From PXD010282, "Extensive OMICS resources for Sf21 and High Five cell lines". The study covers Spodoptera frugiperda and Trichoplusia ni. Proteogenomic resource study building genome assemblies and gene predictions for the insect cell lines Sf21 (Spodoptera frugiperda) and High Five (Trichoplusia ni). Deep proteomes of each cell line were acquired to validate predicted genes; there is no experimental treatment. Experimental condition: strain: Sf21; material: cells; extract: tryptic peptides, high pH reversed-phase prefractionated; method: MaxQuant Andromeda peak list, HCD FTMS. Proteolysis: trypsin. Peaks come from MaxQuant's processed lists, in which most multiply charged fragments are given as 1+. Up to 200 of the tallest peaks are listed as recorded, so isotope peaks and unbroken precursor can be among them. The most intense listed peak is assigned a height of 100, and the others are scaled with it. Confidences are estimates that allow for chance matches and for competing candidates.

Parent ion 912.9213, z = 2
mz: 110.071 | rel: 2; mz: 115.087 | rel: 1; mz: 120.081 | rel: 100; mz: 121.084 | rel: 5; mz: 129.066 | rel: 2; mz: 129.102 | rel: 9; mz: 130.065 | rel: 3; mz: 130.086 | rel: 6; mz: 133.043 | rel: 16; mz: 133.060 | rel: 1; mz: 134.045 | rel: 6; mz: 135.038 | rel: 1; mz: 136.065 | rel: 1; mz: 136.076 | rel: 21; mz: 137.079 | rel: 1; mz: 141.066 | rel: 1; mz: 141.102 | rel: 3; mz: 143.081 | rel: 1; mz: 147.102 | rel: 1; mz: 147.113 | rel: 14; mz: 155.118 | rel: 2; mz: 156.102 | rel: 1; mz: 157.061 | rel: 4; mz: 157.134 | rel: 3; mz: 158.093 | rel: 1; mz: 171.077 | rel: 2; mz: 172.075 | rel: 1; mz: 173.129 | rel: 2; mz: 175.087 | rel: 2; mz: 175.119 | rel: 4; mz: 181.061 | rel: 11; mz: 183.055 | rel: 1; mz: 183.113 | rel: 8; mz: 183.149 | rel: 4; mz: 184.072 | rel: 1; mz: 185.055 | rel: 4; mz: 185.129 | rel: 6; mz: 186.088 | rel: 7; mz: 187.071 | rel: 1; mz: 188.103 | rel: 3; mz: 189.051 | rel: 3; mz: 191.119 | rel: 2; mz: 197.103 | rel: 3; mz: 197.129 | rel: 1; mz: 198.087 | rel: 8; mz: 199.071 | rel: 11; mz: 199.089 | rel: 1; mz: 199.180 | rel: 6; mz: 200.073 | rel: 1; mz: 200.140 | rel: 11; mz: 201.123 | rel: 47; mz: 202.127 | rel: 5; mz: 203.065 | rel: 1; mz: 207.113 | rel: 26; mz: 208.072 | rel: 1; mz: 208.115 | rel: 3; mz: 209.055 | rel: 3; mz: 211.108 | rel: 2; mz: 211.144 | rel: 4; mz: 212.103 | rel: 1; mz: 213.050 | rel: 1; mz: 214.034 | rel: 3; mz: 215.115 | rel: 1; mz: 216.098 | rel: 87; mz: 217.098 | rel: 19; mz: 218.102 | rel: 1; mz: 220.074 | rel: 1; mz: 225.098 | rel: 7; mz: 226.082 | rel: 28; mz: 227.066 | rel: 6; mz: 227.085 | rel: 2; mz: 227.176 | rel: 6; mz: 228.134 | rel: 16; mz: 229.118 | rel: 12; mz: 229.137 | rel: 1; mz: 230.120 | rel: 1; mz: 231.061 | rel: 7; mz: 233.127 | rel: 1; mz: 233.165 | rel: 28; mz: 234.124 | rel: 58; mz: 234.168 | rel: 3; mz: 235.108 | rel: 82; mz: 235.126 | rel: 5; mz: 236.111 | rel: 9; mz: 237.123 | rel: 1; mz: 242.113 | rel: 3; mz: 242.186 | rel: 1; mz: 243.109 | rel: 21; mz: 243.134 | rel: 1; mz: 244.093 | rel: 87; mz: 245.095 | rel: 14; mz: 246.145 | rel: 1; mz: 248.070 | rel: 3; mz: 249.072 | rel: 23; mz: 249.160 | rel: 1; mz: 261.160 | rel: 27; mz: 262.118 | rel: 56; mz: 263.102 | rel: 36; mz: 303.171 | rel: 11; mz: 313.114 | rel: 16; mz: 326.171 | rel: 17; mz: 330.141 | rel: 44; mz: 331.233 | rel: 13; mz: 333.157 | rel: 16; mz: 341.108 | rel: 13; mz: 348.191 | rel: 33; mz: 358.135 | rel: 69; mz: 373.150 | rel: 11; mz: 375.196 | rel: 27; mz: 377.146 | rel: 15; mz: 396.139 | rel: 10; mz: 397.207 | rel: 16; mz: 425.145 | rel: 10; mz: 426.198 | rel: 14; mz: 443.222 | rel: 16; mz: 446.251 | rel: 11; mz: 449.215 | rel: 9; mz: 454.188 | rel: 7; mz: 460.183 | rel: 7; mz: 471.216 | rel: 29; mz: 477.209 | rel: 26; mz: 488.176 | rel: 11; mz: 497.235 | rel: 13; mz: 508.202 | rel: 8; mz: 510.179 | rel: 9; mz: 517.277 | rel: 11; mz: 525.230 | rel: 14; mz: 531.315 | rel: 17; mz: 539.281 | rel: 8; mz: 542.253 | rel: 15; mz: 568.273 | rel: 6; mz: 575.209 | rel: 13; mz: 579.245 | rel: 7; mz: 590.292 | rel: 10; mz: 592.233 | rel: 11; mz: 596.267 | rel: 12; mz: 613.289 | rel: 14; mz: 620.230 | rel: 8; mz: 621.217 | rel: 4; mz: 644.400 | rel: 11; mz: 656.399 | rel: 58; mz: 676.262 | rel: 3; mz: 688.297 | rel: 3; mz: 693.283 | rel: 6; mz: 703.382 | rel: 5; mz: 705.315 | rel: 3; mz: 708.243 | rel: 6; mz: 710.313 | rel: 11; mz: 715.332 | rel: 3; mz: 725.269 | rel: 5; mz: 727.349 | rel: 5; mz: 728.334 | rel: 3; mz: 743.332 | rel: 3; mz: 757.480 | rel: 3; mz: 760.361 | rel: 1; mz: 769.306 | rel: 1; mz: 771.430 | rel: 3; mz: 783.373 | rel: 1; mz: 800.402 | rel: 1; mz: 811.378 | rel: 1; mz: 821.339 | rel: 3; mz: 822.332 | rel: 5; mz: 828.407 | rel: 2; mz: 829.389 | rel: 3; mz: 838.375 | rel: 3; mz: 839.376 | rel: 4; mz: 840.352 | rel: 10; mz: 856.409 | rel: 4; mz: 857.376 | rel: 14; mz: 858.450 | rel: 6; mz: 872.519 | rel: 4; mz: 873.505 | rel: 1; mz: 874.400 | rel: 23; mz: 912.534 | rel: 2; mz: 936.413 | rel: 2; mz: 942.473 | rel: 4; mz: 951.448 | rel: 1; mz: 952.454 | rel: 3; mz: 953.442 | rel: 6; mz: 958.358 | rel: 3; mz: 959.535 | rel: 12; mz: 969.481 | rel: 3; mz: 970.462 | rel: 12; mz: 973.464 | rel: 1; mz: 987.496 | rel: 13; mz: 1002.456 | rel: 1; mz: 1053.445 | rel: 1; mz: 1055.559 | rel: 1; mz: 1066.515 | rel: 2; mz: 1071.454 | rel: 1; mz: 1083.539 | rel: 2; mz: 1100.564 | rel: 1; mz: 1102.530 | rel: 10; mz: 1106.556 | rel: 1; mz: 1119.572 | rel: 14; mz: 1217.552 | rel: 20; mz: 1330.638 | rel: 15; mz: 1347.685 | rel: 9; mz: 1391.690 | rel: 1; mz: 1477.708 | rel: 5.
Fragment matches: y1 +D at 134.05 | y2 +D at 249.07 | y3 +F at 396.14 | y4 +N at 510.18 | y6 +SQ at 725.27 | y8 +LL at 951.45 | b2 +NE at 244.09 | b3 +N at 358.14 | b4 +L at 471.22 | b5 +A at 542.25 | b6 +A at 613.29 | b7 +N at 727.35 | b8 +F at 874.40 | b9 +L at 987.50 | b10 +L at 1100.56 | y2-H2O at 231.06 | y5-H2O at 620.23 | y5-NH3 at 621.22 | y6-NH3 at 708.24 | y7-NH3 at 821.34 | b2-H2O at 226.08 | b2-NH3 at 227.07 | b3-NH3 at 341.11 | b4-NH3 at 454.19 | b5-NH3 at 525.23 | b6-NH3 at 596.27 | b7-NH3 at 710.31 | b8-H2O at 856.41 | b8-NH3 at 857.38 | b9-H2O at 969.48 | b9-NH3 at 970.46 | b10-NH3 at 1083.54 | a2 at 216.10 | a3 at 330.14 | a4 at 443.22 | internal ANF at 333.16 | internal NFD at 377.15 | internal SQNF at 477.21 | imm F at 120.08 | imm F iso1 at 121.08 | b2-H2O iso1 at 227.09 | b2 iso1 at 245.10
Candidates, best first: {"NENLAANFLLSQNFDD": "99%"}
Modified residues: none; Theoretical neutral mass: 1823.8326 Da; Precursor mass error: -2.5 ppm; Cleavages seen: 13 of 15; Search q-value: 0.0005; Neutral mass: 1823.828 Da; Order taken from the database: N1-E2, S11-Q12